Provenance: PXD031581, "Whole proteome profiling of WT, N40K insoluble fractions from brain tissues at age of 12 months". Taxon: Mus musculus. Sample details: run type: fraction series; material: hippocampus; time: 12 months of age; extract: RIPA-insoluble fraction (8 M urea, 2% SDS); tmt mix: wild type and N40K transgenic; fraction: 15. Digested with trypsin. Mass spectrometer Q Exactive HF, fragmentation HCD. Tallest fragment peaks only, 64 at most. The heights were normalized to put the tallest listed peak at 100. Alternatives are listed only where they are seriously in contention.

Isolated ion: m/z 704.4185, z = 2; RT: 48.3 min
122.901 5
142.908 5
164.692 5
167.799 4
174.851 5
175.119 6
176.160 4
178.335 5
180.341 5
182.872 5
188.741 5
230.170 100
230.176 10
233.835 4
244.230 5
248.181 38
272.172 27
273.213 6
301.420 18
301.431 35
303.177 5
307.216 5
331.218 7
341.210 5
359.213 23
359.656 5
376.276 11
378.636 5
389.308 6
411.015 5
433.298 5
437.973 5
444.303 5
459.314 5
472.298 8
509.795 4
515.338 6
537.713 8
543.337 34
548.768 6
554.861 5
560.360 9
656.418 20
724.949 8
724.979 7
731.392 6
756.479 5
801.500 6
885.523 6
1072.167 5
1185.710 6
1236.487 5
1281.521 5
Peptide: (tmt)-ELALQTM(ox)K(tmt)
Probability correct: 99%
Modified residues: a TMT 6/10/11-plex tag on the N-terminus, oxidation on M7 and a TMT 6/10/11-plex tag on K8; Theoretical neutral mass: 1406.8209 Da; Precursor mass error: +1.1 ppm; Matched intensity: 43%; Backbone bonds with an ion: 6 of 7; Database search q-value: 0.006; Taxon: Mus musculus; Precursor neutral mass: 1406.822 Da
Marked peaks:
230.170  whole tag
543.337  b3
359.213  b1
656.418  b4
376.276  y1
560.360  y3-CH4SO
472.298  b2
331.218  a1
801.500  y5-CH4SO
515.338  a3
885.523  b6
444.303  a2
459.314  y2-CH4SO